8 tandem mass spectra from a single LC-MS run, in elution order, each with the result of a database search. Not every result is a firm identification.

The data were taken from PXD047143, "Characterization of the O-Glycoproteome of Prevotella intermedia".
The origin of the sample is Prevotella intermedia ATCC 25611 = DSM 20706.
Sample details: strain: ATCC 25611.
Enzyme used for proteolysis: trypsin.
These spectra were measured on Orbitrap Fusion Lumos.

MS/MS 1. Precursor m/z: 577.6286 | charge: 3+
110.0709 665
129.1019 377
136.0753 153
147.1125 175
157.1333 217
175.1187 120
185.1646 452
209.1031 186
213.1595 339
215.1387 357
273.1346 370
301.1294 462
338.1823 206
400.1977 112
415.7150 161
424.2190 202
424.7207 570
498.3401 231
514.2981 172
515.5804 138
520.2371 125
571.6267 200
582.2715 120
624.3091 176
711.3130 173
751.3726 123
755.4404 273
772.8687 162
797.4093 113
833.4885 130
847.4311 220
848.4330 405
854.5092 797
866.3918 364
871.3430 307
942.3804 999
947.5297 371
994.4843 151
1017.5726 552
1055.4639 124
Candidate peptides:
1) HTGTLNIKDVDM(+31.99)NIK (possible, 40%)
Assignments: 110.0709 is immonium H, 129.1019 is y1-H2O+, 147.1125 is y1+, 520.2371 is y4-NH3+, 571.6267 is precursor-H2O+++, 624.3091 is b6+, 797.4093 is y14++, 866.3918 is y7+, 994.4843 is y8+

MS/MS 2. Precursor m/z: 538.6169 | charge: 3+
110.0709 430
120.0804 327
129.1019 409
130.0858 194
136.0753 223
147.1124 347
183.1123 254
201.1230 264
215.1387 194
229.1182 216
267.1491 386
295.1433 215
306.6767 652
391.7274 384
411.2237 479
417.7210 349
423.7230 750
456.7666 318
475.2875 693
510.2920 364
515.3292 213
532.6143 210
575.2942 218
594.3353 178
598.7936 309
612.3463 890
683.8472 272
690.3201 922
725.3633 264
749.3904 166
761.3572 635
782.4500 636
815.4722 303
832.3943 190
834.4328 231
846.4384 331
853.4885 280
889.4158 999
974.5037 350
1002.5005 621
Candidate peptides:
1) RLW(+3.99)DDAAGIHGLGTK (probable, 85%)
Assignments: 110.0709 is immonium H, 129.1019 is y1-H2O+, 130.0858 is y1-NH3+, 147.1124 is y1+, 201.1230 is y4-NH3++, 306.6767 is y6++, 391.7274 is y8++, 475.2875 is y5+, 532.6143 is precursor-H2O+++, 575.2942 is b4+, 594.3353 is y6-H2O+, 598.7936 is b11++, 612.3463 is y6+, 683.8472 is b13++, 690.3201 is b5+, 725.3633 is b14-H2O++, 761.3572 is b6+, 782.4500 is y8+, 832.3943 is b7+, 853.4885 is y9+, 889.4158 is b8+, 974.5037 is a9+, 1002.5005 is b9+

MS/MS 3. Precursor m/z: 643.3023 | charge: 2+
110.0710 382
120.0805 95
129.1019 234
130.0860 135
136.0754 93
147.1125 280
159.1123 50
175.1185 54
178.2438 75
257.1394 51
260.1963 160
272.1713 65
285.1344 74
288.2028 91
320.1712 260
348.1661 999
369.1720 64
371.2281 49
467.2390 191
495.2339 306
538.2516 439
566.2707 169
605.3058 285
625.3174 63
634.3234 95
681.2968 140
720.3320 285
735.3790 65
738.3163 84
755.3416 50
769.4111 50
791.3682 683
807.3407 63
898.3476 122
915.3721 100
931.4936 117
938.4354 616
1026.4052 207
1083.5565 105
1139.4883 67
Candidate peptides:
1) (-18.01)-EVHFADGC(+57.02)QLK (likely, 75%)
Assignments: 110.0710 is immonium H, 120.0805 is immonium F, 129.1019 is y1-H2O+, 130.0860 is y1-NH3+, 147.1125 is y1+, 257.1394 is internal-HF-CO, 260.1963 is y2+, 285.1344 is internal-HF, 320.1712 is a3+, 348.1661 is b3+, 371.2281 is y3-NH3+, 467.2390 is a4+, 495.2339 is b4+, 538.2516 is y9++, 566.2707 is b5+, 605.3058 is y5+, 681.2968 is b6+, 720.3320 is y6+, 738.3163 is b7+, 791.3682 is y7+, 898.3476 is b8+, 938.4354 is y8+, 1026.4052 is b9+, 1139.4883 is b10+

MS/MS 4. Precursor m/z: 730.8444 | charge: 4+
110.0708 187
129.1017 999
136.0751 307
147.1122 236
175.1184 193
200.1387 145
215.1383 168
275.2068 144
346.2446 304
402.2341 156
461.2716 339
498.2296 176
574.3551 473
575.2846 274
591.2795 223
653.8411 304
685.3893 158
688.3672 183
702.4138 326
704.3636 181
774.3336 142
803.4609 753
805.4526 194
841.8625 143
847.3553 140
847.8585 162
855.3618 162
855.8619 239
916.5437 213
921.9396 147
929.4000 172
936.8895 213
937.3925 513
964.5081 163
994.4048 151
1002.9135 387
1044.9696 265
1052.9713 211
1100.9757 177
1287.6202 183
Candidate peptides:
1) KVMSELQDM(+15.99)DESHYYMITQLDAKK selected as M+1 (possible, 50%)
2) KVM(+15.99)SELQDMDESHYYMITQLDAKK selected as M+1 (possible, 40%)
The doubt is over which residue is modified.
Assignments, assuming the first: 110.0708 is immonium H, 129.1017 is y1-H2O+, 136.0751 is immonium Y, 147.1122 is y1+, 200.1387 is internal-AK, 215.1383 is internal-IT, 275.2068 is y2+, 346.2446 is y3+, 402.2341 is y7++, 461.2716 is y4+, 574.3551 is y5+, 575.2846 is b5+, 685.3893 is y6-NH3+, 688.3672 is b6+, 702.4138 is y6+, 803.4609 is y7+, 855.3618 is b14++, 855.8619 is b14++ isotope, 916.5437 is y8+, 936.8895 is b15++, 937.3925 is b15++ isotope

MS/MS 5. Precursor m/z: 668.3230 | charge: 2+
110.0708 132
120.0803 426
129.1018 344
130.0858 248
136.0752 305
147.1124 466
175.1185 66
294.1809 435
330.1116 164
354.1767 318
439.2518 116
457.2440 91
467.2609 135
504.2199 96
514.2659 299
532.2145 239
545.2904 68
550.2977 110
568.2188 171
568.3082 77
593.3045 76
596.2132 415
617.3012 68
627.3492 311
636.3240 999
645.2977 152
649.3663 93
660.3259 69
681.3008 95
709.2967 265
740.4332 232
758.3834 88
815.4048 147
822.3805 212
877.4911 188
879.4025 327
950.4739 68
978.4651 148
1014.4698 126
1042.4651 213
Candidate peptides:
1) (-18.01)-EAM(+15.99)EHILGYFK (likely, 75%)
Assignments: 110.0708 is immonium H, 120.0803 is immonium F, 129.1018 is y1-H2O+, 130.0858 is y1-NH3+, 136.0752 is immonium Y, 147.1124 is y1+, 294.1809 is y2+, 330.1116 is b3+, 439.2518 is y7++, 457.2440 is y3+, 514.2659 is y4+, 532.2145 is b5-CH4SO+, 568.2188 is a5+, 596.2132 is b5+, 627.3492 is y5+, 636.3240 is precursor-CH4SO++, 645.2977 is b6-CH4SO+, 681.3008 is a6+, 709.2967 is b6+, 740.4332 is y6+, 758.3834 is b7-CH4SO+, 815.4048 is b8-CH4SO+, 822.3805 is b7+, 877.4911 is y7+, 879.4025 is b8+, 978.4651 is b9-CH4SO+, 1014.4698 is a9+, 1042.4651 is b9+

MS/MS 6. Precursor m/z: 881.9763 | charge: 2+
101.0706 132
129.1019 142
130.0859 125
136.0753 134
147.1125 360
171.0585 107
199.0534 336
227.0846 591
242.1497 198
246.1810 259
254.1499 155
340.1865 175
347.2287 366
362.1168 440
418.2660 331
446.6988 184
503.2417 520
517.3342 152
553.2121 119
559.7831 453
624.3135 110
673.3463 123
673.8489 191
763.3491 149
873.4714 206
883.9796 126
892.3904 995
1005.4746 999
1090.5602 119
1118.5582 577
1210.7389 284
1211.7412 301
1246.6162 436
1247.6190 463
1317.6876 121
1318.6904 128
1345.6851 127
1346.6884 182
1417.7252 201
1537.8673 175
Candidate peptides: no reliable match

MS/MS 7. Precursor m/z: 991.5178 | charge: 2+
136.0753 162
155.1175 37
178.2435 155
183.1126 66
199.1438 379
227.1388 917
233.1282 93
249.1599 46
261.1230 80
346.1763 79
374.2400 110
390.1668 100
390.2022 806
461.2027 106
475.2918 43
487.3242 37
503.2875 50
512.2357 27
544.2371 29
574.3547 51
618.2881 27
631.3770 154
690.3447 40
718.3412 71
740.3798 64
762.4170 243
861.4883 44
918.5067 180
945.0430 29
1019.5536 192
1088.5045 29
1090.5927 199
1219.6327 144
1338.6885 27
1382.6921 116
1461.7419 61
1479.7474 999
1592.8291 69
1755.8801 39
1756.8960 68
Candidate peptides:
1) (+26.02)-TVYLPYEATGVMGSIGGIK (probable, 85%)
Assignments: 136.0753 is immonium Y, 199.1438 is a2+, 227.1388 is b2+, 233.1282 is internal-PY-CO, 261.1230 is internal-PY, 374.2400 is y4+, 390.1668 is internal-PYE, 390.2022 is b3+, 461.2027 is internal-PYEA, 475.2918 is a4+, 487.3242 is y5+, 503.2875 is b4+, 574.3547 is y6+, 631.3770 is y7+, 740.3798 is y15++, 762.4170 is y8+, 861.4883 is y9+, 918.5067 is y10+, 1019.5536 is y11+, 1090.5927 is y12+, 1219.6327 is y13+, 1382.6921 is y14+, 1461.7419 is y15-H2O+, 1479.7474 is y15+, 1592.8291 is y16+

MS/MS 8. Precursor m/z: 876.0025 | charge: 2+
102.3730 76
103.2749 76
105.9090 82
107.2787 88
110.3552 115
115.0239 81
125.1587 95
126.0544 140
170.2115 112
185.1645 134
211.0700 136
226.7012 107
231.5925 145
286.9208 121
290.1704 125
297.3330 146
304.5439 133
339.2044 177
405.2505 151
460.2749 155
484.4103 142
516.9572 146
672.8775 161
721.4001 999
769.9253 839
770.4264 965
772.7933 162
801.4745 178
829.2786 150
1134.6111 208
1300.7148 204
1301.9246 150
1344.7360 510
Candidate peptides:
1) LVPPPLAFDVLEAVE(+14.02)K (possible, 40%)
Assignments: 185.1645 is a2+, 290.1704 is y2+, 405.2505 is internal-PPPL, 460.2749 is y4+, 672.8775 is y12++, 721.4001 is y13++, 769.9253 is y14++, 770.4264 is y14++ isotope, 801.4745 is y7+, 1134.6111 is y10+, 1344.7360 is y12+